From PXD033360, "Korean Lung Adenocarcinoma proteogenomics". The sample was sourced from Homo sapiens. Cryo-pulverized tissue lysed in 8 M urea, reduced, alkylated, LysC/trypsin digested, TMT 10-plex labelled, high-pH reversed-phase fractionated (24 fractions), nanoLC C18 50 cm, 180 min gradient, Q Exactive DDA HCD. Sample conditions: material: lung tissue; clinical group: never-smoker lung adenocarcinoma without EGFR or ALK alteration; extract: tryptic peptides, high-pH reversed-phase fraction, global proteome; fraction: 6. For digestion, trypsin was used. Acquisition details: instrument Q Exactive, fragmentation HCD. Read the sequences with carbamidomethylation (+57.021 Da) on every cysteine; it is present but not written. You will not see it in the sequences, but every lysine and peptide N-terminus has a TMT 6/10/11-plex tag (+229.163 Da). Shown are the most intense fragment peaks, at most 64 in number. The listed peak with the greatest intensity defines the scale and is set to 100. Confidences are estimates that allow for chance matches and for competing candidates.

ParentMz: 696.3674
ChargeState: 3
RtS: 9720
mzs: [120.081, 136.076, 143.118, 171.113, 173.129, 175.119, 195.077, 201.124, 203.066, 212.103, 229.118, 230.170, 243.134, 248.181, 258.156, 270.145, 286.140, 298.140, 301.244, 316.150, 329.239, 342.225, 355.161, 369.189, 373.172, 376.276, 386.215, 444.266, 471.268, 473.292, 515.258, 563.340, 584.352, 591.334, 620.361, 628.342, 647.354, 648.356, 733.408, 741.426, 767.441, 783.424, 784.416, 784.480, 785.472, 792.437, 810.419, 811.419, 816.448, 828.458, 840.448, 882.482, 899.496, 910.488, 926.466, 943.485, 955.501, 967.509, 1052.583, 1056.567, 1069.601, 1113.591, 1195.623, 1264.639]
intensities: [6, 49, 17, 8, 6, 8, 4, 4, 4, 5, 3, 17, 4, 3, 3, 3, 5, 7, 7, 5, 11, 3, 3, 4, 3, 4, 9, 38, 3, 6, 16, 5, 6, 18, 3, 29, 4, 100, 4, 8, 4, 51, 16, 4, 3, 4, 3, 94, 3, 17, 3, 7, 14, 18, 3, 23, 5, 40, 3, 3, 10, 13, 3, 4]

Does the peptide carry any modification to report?
Yes, it carries oxidation on M15.

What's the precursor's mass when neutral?
Applying (m/z − 1.00728) × 3 yields 2086.080 Da.

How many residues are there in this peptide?
It contains 16 residues.

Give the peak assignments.
m/z 120.081: imm. F
m/z 136.076: imm. Y
m/z 143.118: GI-CO internal
m/z 171.113: GI internal
m/z 173.129: SI-CO internal
m/z 175.119: y1
m/z 201.124: SI internal
m/z 203.066: DS internal
m/z 229.118: ID internal
m/z 230.170: cleaved tag
m/z 243.134: LE internal
m/z 258.156: y2-CH4SO
m/z 286.140: GID internal
m/z 298.140: IDS-H2O internal
m/z 301.244: a1
m/z 316.150: IDS internal
m/z 329.239: b1
m/z 373.172: GIDS internal
m/z 386.215: y3-CH4SO
m/z 444.266: b2
m/z 515.258: y4-CH4SO
m/z 563.340: a3
m/z 591.334: b3
m/z 620.361: a4
m/z 628.342: y5-CH4SO
m/z 648.356: b4
m/z 741.426: y6-CH4SO
m/z 783.424: a5
m/z 811.419: b5
m/z 828.458: y7-CH4SO
m/z 910.488: b6
m/z 943.485: y8-CH4SO
m/z 967.509: b7
m/z 1056.567: y9-CH4SO
m/z 1113.591: y10-CH4SO
m/z 1195.623: b9
m/z 1264.639: b10-H2O

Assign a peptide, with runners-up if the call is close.
VDFGYVGIDSILEQM[+15.9949]R 90%